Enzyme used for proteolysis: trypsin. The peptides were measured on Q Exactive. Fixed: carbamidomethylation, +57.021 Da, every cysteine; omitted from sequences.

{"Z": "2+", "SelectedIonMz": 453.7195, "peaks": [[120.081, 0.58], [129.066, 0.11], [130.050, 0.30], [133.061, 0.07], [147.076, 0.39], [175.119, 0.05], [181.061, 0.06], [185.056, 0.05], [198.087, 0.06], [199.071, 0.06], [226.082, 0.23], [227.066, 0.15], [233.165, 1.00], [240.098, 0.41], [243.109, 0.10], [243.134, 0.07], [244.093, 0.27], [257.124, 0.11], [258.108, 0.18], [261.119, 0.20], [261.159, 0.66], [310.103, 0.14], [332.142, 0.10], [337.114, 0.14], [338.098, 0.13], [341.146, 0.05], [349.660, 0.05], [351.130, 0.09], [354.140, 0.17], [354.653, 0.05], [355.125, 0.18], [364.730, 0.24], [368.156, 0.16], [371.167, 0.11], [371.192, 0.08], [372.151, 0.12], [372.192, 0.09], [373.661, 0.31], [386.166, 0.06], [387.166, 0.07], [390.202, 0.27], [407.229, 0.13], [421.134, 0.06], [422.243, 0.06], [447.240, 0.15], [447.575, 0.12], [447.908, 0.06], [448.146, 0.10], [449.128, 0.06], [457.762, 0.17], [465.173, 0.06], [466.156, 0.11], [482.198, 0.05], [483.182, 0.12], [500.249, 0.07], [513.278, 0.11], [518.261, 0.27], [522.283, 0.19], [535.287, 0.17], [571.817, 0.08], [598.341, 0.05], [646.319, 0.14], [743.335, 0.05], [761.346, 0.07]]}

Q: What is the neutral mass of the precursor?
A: 905.424 Da, which is the difference m/z − 1.00728 multiplied by 2.

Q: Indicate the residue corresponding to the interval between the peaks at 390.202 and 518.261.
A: Gap 128.059: glutamine (Q), residue mass 128.059.

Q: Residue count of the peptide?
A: Peptide length = 7 residues.

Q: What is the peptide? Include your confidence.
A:
1. FLEQQNQ [98%]

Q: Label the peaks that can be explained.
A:
ion	m/z
imm F	120.081
y1-H2O	129.066
y1-NH3	130.050
y1	147.076
a2	233.165
internal EQ-H2O	240.098
y2-H2O	243.109
internal LE	243.134
y2-NH3	244.093
internal QQ	257.124
internal EQ	258.108
y2	261.119
b2	261.159
internal EQQ-H2O	368.156
y3-H2O	371.167
internal LEQ	371.192
y3-NH3	372.151
b3-H2O	372.192
internal EQQ	386.166
b3	390.202
b4-H2O	500.249
b4	518.261
b5	646.319
b6-NH3	743.335

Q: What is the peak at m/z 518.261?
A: Ion b4 is the peak at m/z 518.261: the first 4 residues (FLEQ), charge 1+.